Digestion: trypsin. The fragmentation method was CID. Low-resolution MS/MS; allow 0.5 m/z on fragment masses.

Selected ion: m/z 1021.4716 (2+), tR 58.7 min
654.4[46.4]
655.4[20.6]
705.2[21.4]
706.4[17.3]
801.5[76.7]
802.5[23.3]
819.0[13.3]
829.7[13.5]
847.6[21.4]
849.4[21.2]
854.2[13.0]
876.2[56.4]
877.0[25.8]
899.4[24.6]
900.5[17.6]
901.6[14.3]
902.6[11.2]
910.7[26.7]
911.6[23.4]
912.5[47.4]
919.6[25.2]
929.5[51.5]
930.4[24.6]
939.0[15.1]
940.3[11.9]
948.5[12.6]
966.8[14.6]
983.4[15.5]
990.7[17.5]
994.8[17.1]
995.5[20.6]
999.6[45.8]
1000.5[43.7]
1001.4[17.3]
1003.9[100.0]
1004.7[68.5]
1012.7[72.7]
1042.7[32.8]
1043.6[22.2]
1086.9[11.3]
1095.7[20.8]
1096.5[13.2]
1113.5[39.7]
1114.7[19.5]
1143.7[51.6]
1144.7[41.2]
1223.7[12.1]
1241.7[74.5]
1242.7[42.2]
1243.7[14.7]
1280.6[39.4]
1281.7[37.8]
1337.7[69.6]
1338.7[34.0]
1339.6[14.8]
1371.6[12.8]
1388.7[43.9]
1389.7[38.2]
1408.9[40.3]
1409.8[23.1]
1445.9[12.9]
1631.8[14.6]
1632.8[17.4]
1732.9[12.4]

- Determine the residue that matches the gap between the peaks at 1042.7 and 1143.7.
  The gap is 101.0, which matches threonine (T), residue mass 101.0.

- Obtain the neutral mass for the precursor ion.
  2040.929 Da, calculated as (m/z − 1.00728) × 2.

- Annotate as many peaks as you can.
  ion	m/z
y6	654.4
y6 isotope	655.4
y13 2+ or b7	705.2
y7	801.5
y7 isotope	802.5
y15 2+	819.0
y16 2+	847.6
y17 2+	876.2
b9	899.4
b9 isotope	900.5
y8-NH3	912.5
y18 2+	919.6
y8	929.5
y8 isotope	930.4
b18 2+	948.5
b10-NH3	983.4
precursor-H2O 2+	1012.7
y9	1042.7
y9 isotope	1043.6
b11	1113.5
b11 isotope	1114.7
y10	1143.7
y10 isotope	1144.7
b12-H2O	1223.7
b12	1241.7
b12 isotope	1242.7
y11	1280.6
y11 isotope	1281.7
y12	1337.7
y12 isotope	1338.7
b13	1388.7
b13 isotope	1389.7
y13	1408.9
y13 isotope	1409.8
b16	1631.8
b16 isotope	1632.8
b17	1732.9

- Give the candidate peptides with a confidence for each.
  1. [Carbamidomethyl]-FSGGNNAGHTIQFGGETYK [highly likely]

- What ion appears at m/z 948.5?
  You are looking at b18 2+ at m/z 948.5, which corresponds to the first 18 residues (FSGGNNAGHTIQFGGETY), charge 2+.

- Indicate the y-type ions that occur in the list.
  y6, y7, y8, y9, y10, y11, y12, y13, y15, y16, y17 and y18.

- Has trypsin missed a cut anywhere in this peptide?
  No, none.

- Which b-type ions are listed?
  b9, b11, b12, b13, b16, b17 and b18.